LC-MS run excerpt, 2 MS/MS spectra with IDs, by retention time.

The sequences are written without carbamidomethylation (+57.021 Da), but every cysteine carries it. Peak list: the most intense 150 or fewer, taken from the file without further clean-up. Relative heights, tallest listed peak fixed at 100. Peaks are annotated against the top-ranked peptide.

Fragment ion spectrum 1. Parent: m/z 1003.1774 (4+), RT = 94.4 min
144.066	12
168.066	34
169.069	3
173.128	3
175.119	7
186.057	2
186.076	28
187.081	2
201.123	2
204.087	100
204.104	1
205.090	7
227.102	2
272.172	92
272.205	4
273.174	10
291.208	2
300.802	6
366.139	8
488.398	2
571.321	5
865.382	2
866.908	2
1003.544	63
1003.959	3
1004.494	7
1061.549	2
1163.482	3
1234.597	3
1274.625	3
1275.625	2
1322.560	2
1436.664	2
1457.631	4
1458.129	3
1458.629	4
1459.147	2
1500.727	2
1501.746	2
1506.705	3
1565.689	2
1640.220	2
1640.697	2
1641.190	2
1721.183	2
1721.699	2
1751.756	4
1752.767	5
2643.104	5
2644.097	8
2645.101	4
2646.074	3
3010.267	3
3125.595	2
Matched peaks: 144.066 -> ox HexNAc fragment, 168.066 -> ox HexNAc-2H2O, 169.069 -> ox HexNAc-2H2O 13C, 175.119 -> y1, 186.076 -> ox HexNAc-H2O, 187.081 -> ox HexNAc-H2O 13C, 204.087 -> ox HexNAc, 205.090 -> ox HexNAc 13C, 272.172 -> y2, 273.174 -> y2 13C, 366.139 -> ox HexHexNAc, 571.321 -> y5, 1234.597 -> y11, 1436.664 -> y13, 1457.631 -> Y1++, 1458.129 -> Y1++ 13C, 1458.629 -> Y1++ 13C2, 1565.689 -> y14, 1640.220 -> Y3++
Leading candidate: HNN[Glycan:HexNAc4Hex3]DTQHIWESDSNEFSVIADPR (probable, 90%)
Elemental formula: C165H249N39O77; From protein: Endoplasmin (Hsp90b1, Q66HD0); Organism: Rattus norvegicus; Order not fixed by the main ion series: H1-W9, S11-D12, S13-V18, I19-D21

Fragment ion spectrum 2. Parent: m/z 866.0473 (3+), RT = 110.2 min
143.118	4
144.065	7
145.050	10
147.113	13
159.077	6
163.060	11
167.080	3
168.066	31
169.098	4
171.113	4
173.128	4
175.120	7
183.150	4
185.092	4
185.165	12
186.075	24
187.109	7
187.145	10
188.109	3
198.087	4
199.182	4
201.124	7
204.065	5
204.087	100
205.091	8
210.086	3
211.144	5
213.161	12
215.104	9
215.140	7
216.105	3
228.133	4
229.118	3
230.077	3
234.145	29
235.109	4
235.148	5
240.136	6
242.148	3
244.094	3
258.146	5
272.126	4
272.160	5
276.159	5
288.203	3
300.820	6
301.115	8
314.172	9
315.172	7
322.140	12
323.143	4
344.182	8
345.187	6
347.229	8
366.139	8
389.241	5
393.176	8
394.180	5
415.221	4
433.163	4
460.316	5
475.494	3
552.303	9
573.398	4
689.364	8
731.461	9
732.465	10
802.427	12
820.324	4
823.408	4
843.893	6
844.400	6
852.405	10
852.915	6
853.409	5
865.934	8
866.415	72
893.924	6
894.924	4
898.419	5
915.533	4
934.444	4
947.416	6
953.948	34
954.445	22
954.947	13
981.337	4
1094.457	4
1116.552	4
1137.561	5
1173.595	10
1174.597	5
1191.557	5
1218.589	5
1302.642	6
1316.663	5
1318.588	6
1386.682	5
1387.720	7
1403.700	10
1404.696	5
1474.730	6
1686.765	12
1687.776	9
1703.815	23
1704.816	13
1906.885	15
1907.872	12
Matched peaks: 144.065 -> ox HexNAc fragment, 147.113 -> y1, 168.066 -> ox HexNAc-2H2O, 186.075 -> ox HexNAc-H2O, 204.087 -> ox HexNAc, 205.091 -> ox HexNAc 13C, 230.077 -> b2, 258.146 -> y2-H2O, 276.159 -> y2, 301.115 -> b3, 366.139 -> ox HexHexNAc, 389.241 -> y3, 552.303 -> y4, 689.364 -> y5, 852.405 -> Y0++, 915.533 -> y7, 953.948 -> Y1++, 954.445 -> Y1++ 13C, 954.947 -> Y1++ 13C2, 1302.642 -> y10, 1386.682 -> y11-NH3, 1403.700 -> y11, 1404.696 -> y11 13C, 1474.730 -> y12, 1703.815 -> Y0, 1704.816 -> Y0 13C, 1906.885 -> Y1
Leading candidate: DN[Glycan:HexNAc2Hex3]ATEEEILHYLEK (probable, 90%)
Elemental formula: C108H170N20O53; From protein: Prosaposin (Psap, P10960); Organism: Rattus norvegicus; Order not fixed by the main ion series: D1-N2

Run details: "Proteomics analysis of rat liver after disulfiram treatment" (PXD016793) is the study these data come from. Organism: Rattus norvegicus. The study asks how long-term dietary disulfiram changes the liver proteome in relation to its anti-obesity effects. Male Sprague-Dawley rats were fed standard diet alone or supplemented with a low or high dose of disulfiram for 12 weeks (8 per group). Livers were analysed by label-free proteomics. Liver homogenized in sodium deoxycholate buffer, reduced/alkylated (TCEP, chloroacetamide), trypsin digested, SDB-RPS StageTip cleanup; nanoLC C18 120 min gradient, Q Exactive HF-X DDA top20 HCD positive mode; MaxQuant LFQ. Sample details: strain: Sprague-Dawley; material: liver; treatment: disulfiram; dose: 100 mg/kg body weight; medium: standard diet; time: 12 weeks. Peptides were generated by digestion with trypsin. Ions fragmented via HCD.